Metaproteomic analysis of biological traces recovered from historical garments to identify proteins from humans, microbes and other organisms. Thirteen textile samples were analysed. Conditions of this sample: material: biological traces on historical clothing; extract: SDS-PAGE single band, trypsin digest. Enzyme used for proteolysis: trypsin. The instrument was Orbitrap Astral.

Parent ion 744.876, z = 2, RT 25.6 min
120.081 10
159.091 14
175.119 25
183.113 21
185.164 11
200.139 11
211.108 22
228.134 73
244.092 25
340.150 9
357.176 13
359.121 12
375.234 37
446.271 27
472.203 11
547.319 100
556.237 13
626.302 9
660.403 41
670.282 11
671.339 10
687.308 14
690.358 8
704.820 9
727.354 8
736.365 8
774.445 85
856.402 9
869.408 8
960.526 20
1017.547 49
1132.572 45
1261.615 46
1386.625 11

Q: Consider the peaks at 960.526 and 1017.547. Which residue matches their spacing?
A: Gap of 57.021 observed, consistent with residue mass 57.021 for glycine (G).

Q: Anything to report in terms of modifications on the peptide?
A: The answer is no.

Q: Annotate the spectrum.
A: 175.119 -> y1 | 375.234 -> y3 | 446.271 -> y4 | 547.319 -> y5 | 660.403 -> y6 | 774.445 -> y7 | 960.526 -> y8 | 1017.547 -> y9 | 1132.572 -> y10 | 1261.615 -> y11 | 228.134 -> b2 | 357.176 -> b3 | 472.203 -> b4 | 211.108 -> b2-NH3 | 340.150 -> b3-NH3 | 200.139 -> a2 | 736.365 -> p-NH3(2+) | 244.092 -> int. NE | 359.121 -> int. NED | 159.091 -> immonium W

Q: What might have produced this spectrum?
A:
1. LNEDGWNITATVR, probability 99%

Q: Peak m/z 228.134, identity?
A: The peak at m/z 228.134 is b2: the first 2 residues (LN), charge 1+.